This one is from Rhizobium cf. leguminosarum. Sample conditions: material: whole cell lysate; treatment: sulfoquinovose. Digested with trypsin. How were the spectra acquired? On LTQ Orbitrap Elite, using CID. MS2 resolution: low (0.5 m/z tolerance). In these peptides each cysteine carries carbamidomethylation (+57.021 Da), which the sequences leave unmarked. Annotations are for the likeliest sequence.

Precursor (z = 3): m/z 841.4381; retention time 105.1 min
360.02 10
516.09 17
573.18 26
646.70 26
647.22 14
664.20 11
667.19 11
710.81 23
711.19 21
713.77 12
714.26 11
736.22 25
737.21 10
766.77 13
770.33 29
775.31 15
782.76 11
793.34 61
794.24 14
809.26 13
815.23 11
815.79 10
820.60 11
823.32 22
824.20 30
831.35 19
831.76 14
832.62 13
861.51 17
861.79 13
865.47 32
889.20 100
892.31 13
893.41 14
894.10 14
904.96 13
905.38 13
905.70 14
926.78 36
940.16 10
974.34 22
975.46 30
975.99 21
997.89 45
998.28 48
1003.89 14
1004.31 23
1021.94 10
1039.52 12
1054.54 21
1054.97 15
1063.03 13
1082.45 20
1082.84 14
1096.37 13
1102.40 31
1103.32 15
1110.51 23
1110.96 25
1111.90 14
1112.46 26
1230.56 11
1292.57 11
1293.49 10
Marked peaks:
- y_4, 360.02
- y_6 +GV, 516.09
- y_7 +G, 573.18
- y_8 +Y, 736.22
- y_9 +G, 793.34
- y_10 +V, 892.31
- y_11 +F, 1039.52
- y_12 +G, 1096.37
- y_14 +PV, 1292.57
- y_15++ +K, 710.81
- y_17++ +IQ, 831.35
- y_18++ +F, 905.38
- y_20++ +GE, 998.28
- y_21++ +L, 1054.54
- y_22++ +D, 1112.46
- b_7, 714.26
- b_9 +FI, 974.34
- b_10 +Q, 1102.40
- b_11 +K, 1230.56
- b_12++ +P, 664.20
- b_13++ +V, 713.77
- b_15++ +GF, 815.79
- b_16++ +V, 865.47
- b_17++ +G, 894.10
- b_18++ +Y, 975.46
- b_19++ +G, 1003.89
- b_21++ +GV, 1082.45
- b_22++ +G, 1110.96
- y_14++ or y_19+++, 646.70
- y_9-H2O or y_16++, 775.31
- y_8 iso1, 737.21
- y_9 iso1, 794.24
- b_10 iso1, 1103.32
- y_14 iso1, 1293.49
Leading candidate: N[Deamidated]AIDLGEFIQKPVGFVGYGGVGGAR (highly likely)
Modifications: deamidation on N1
Calculated monoisotopic mass: 2521.2965 Da
Mass error: -1.6 ppm
Cleavages seen: 18 of 24
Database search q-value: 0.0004
Measured neutral mass: 2521.292 Da
Order not fixed by the main ion series: N1-I3, G6-E7, G20-V21, G23-R25